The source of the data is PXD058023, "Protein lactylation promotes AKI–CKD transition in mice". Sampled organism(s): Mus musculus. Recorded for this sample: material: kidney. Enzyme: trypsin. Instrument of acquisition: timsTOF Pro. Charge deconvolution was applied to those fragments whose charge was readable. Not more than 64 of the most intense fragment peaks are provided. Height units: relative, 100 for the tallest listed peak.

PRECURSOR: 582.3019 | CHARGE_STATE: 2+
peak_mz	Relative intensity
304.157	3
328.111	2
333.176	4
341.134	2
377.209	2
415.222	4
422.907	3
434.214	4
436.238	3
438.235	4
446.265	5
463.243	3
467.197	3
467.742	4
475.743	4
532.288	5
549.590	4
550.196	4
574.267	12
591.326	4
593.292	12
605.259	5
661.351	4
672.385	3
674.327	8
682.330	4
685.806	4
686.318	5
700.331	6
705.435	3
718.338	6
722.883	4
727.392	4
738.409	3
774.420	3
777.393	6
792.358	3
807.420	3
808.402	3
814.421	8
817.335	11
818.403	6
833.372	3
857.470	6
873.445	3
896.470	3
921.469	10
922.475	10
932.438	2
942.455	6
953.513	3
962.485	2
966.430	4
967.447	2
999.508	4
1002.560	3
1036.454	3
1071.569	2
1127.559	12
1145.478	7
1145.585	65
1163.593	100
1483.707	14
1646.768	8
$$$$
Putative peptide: ELNK(+86.04)M(+15.99)LEGK - 0.40
Neutral mass: 1162.589 Da
Labelled peaks:
- 1163.59: prec
- 593.29: y5
- 922.48: y7 iso1
- 921.47: y7
- 857.47: y7-CH4SO
- 700.33: b5-H2O
- 942.46: b7-H2O
- 718.34: b5
- 446.27: y4
- 333.18: y3
- 807.42: y6
- 896.47: b7-CH4SO